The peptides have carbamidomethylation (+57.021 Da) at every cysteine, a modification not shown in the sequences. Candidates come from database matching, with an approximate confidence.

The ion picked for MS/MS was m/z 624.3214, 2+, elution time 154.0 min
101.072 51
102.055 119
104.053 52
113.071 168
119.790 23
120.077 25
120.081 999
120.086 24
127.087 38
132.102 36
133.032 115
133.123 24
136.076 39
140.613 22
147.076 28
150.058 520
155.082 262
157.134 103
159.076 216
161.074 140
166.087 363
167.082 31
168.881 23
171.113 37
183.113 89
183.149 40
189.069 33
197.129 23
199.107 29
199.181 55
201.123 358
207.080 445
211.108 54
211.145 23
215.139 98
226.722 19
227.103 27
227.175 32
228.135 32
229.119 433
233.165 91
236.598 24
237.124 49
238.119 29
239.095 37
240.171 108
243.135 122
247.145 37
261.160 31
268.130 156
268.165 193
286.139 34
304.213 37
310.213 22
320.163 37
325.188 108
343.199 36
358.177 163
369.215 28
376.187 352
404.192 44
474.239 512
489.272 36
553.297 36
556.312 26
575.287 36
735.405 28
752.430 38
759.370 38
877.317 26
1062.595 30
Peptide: EVFLPSTPGLGM
ID confidence: 99%
Mods: none; Chemical formula: C57H90N12O17S; Monoisotopic mass: 1246.6268 Da; Share of listed intensity explained: 69%; Bonds covered: 8 of 11; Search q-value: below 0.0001; From protein: Transmembrane emp24 domain-containing protein 4 (TMED4, Q7Z7H5); Protein's organism: Homo sapiens; Precursor neutral mass: 1246.628 Da; Cleavage: one end was not made by the enzyme; Residues the ladder does not order: E1-V2, P5-S6, P8-G9
Peak assignments:
102.055: a1
104.053: immonium M
120.081: immonium F
127.087: internal PG-CO
150.058: y1
155.082: internal PG
171.113: internal GL
183.149: internal LP-CO
189.069: y2-H2O
199.107: internal TP
201.123: a2
207.080: y2
211.108: b2-H2O
211.145: internal LP
228.135: internal GLG
229.119: b2
233.165: internal FL-CO
247.145: internal VF
261.160: internal FL
268.130: internal PST-H2O
268.165: internal PGL
286.139: internal PST
320.163: y3
325.188: internal PGLG
358.177: b3-H2O
369.215: internal TPGL
376.187: b3
474.239: y5
489.272: b4
553.297: internal PSTPGL
575.287: y6
759.370: y8

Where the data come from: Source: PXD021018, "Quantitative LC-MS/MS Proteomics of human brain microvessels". Material from Homo sapiens was analysed. Sample conditions: material: brain microvessels; extract: tryptic peptides (FASP). Proteins were proteolysed with trypsin. The instrument was Q Exactive HF, and the fragmentation method was HCD.